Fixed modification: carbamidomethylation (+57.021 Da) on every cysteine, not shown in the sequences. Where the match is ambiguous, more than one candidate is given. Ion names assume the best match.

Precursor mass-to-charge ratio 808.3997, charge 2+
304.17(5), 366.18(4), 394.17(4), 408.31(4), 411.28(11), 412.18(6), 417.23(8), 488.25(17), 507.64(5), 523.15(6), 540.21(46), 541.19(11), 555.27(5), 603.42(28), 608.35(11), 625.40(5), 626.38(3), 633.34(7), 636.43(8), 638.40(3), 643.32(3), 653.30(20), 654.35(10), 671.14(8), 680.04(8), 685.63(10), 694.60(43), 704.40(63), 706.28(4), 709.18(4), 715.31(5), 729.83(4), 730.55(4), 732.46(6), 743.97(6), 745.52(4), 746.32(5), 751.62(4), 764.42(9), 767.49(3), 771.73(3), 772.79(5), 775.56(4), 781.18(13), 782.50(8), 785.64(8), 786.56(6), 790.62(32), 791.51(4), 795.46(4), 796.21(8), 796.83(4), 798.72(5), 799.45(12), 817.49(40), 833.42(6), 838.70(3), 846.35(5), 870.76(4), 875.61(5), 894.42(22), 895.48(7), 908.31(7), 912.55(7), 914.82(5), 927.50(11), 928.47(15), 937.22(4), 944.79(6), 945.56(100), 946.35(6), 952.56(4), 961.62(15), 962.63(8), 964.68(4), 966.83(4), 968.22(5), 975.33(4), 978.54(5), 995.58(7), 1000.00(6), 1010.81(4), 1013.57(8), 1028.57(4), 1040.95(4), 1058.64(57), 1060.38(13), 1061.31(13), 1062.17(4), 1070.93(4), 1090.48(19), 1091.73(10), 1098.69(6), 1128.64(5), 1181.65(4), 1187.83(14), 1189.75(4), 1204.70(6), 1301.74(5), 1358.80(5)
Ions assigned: 304.17 = y2; 411.28 = b5-H2O; 417.23 = y3; 488.25 = y4; 540.21 = b6-H2O; 603.42 = y5; 643.32 = a7; 653.30 = b7-H2O; 704.40 = y6; 743.97 = y14++; 817.49 = y7; 894.42 = b9-H2O; 912.55 = b9; 927.50 = y8-H2O; 928.47 = y8-NH3; 945.56 = y8; 995.58 = b10-H2O; 1013.57 = b10; 1058.64 = y9; 1128.64 = b11; 1181.65 = b12-H2O; 1187.83 = y10; 1301.74 = y11; 1358.80 = y12
Matches:
1. EGAGNEIQLTDAIER - 99%
PTMs: none; Precursor error: -0.1 ppm; Matched intensity: 49%; Cleavages seen: 12 of 14; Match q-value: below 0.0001

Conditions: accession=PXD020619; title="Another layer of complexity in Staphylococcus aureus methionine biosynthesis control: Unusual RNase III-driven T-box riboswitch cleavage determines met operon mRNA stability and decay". organism=Staphylococcus aureus subsp. aureus str. Newman. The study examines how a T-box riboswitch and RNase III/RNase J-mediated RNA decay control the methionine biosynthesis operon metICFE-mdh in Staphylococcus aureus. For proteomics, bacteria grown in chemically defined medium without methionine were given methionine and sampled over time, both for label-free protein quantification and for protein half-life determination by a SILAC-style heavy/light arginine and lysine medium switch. Peptides were generated by digestion with trypsin. Fragmentation technique: CID. Low-resolution MS/MS; allow 0.5 m/z on fragment masses.